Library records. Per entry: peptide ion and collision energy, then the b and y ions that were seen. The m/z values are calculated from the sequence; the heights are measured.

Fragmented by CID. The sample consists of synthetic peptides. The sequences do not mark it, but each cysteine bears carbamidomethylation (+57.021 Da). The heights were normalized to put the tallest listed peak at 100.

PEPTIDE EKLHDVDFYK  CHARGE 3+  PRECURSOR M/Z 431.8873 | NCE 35
[457.245, 50] y3; [518.759, 100] y8++; [572.271, 100] y4; [574.275, 50] b9++; [671.340, 50] y5

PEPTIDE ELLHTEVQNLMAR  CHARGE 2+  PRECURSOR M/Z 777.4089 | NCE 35
[243.134, 1] b2; [246.156, 2] y2; [377.197, 8] y3; [475.751, 9] b8++; [490.281, 5] y4; [493.277, 15] b4; [532.772, 2] b9++; [594.325, 11] b5
[599.803, 69] y10++; [604.324, 14] y5; [656.346, 28] y11++; [712.888, 9] y12++; [723.367, 10] b6; [732.382, 32] y6; [822.436, 10] b7; [831.451, 36] y7
[950.494, 5] b8; [960.493, 50] y8; [1061.541, 100] y9; [1064.537, 3] b9; [1177.621, 6] b10; [1198.600, 19] y10; [1308.662, 5] b11; [1311.684, 3] y11
[1379.699, 5] b12

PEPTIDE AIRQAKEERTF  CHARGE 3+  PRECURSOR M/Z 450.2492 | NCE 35
[166.086, 7] y1; [171.118, 3] b3++; [185.128, 3] b2; [235.148, 2] b4++; [267.134, 2] y2; [334.714, 5] b6++; [341.230, 8] b3; [399.235, 30] b7++
[405.211, 11] y6++; [423.235, 9] y3; [440.730, 100] y7++; [463.756, 3] b8++; [469.288, 6] b4; [504.759, 3] y8++; [540.325, 28] b5; [541.807, 11] b9++
[552.278, 28] y4; [582.810, 12] y9++; [592.331, 14] b10++; [639.352, 5] y10++; [668.420, 10] b6; [681.320, 40] y5; [809.415, 2] y6

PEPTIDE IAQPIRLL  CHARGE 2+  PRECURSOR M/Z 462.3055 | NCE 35
[185.128, 9] b2; [245.186, 3] y2; [313.187, 29] b3; [370.245, 23] y6++; [396.758, 8] b7++; [401.287, 9] y3; [405.763, 6] y7++; [410.240, 1] b4
[514.371, 1] y4; [523.324, 2] b5; [611.424, 100] y5; [679.425, 2] b6; [739.482, 8] y6; [792.509, 3] b7; [810.520, 2] y7

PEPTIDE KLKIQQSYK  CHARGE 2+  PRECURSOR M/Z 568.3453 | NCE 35
[242.186, 22] b2; [310.176, 11] y2; [327.166, 2] y5++; [370.281, 15] b3; [383.708, 2] y6++; [397.208, 16] y3; [413.761, 3] b7++; [447.756, 59] y7++
[483.365, 13] b4; [495.293, 14] b8++; [504.298, 100] y8++; [525.267, 17] y4; [611.424, 7] b5; [653.325, 38] y5; [739.482, 10] b6; [766.409, 83] y6
[826.515, 15] b7; [894.504, 91] y7; [989.578, 38] b8; [1007.588, 72] y8

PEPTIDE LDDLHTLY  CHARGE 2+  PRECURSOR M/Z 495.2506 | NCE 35
[182.081, 56] y1; [229.118, 22] b2; [295.165, 5] y2; [344.145, 7] b3; [348.172, 2] b6++; [381.195, 10] y6++; [396.213, 10] y3; [404.714, 13] b7++
[438.709, 2] y7++; [457.229, 3] b4; [533.272, 7] y4; [594.288, 11] b5; [646.356, 5] y5; [695.336, 9] b6; [761.383, 47] y6; [808.420, 100] b7
[876.410, 15] y7

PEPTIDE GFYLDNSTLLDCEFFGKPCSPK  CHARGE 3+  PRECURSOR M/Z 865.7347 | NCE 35
[294.644, 1] y5++; [368.160, 11] b3; [481.245, 4] b4; [588.281, 2] y5; [596.271, 2] b5; [678.807, 1] y11++; [710.314, 1] b6; [736.321, 9] y12++
[792.863, 19] y13++; [849.405, 9] y14++; [899.929, 16] y15++; [943.445, 18] y16++; [1000.466, 27] y17++; [1057.980, 100] y18++; [1114.522, 70] y19++; [1124.562, 1] b10
[1196.577, 33] y10

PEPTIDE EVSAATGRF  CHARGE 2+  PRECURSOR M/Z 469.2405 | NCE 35
[166.086, 8] y1; [229.118, 16] b2; [316.150, 3] b3; [322.187, 4] y2; [355.185, 17] y7++; [379.209, 69] y3; [387.187, 12] b4; [458.225, 9] b5
[480.257, 100] y4; [551.294, 66] y5; [559.272, 7] b6; [622.331, 12] y6; [709.363, 52] y7; [772.395, 7] b8

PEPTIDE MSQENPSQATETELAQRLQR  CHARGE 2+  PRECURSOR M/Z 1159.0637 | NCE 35
[416.262, 6] y3; [476.181, 1] b4; [572.363, 3] y4; [590.224, 5] b5; [622.341, 4] y10++; [700.421, 3] y5; [708.384, 6] y12++; [771.458, 5] y6
[772.413, 5] y13++; [774.309, 1] b7; [864.455, 55] y15++; [884.542, 31] y7; [902.367, 6] b8; [921.477, 100] y16++; [973.404, 4] b9; [985.998, 7] y17++
[1013.585, 6] y8; [1050.027, 12] y18++; [1072.008, 5] b19++; [1074.452, 4] b10; [1093.543, 7] y19++; [1114.633, 47] y9; [1203.495, 2] b11; [1243.675, 3] y10
[1304.542, 1] b12; [1344.723, 4] y11; [1415.760, 8] y12; [1433.585, 2] b13; [1543.819, 1] y13; [1546.669, 3] b14; [1727.903, 3] y15; [1841.946, 1] y16
[1901.866, 6] b17

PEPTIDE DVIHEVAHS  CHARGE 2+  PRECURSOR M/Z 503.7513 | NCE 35
[215.103, 25] b2; [243.109, 12] y2; [314.146, 8] y3; [328.187, 6] b3; [340.162, 56] y6++; [396.704, 93] y7++; [413.214, 14] y4; [446.238, 20] y8++
[451.230, 100] b8++; [465.246, 20] b4; [542.257, 35] y5; [594.288, 14] b5; [679.316, 68] y6; [693.357, 13] b6; [764.394, 46] b7; [792.400, 20] y7

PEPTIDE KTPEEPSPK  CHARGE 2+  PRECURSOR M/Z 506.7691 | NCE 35
[230.150, 13] b2; [244.166, 4] y2; [392.198, 8] y7++; [428.250, 29] y4; [433.716, 6] b8++; [442.722, 13] y8++; [557.293, 10] y5; [585.288, 12] b5
[769.373, 4] b7; [783.388, 100] y7; [866.425, 8] b8; [884.436, 29] y8

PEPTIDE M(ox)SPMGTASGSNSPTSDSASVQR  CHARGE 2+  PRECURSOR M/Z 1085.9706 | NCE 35
[402.246, 4] y3; [463.168, 2] b4; [489.278, 11] y4; [560.315, 4] y5; [621.237, 2] b6; [647.347, 16] y6; [692.274, 2] b7; [696.821, 1] y14++
[762.374, 8] y7; [779.306, 2] b8; [836.328, 2] b9; [849.406, 9] y8; [854.890, 3] y18++; [923.360, 2] b10; [950.454, 4] y9; [968.937, 100] y20++
[1012.453, 3] y21++; [1037.403, 8] b11; [1047.506, 45] y10; [1124.435, 7] b12; [1134.539, 22] y11; [1248.582, 11] y12; [1322.535, 2] b14; [1335.614, 9] y13
[1392.635, 24] y14; [1409.567, 1] b15; [1479.667, 28] y15; [1524.594, 8] b16; [1550.704, 16] y16; [1611.626, 1] b17; [1651.752, 4] y17; [1682.663, 3] b18
[1708.773, 9] y18; [1769.695, 1] b19; [1868.764, 3] b20; [1936.866, 1] y20; [1996.822, 3] b21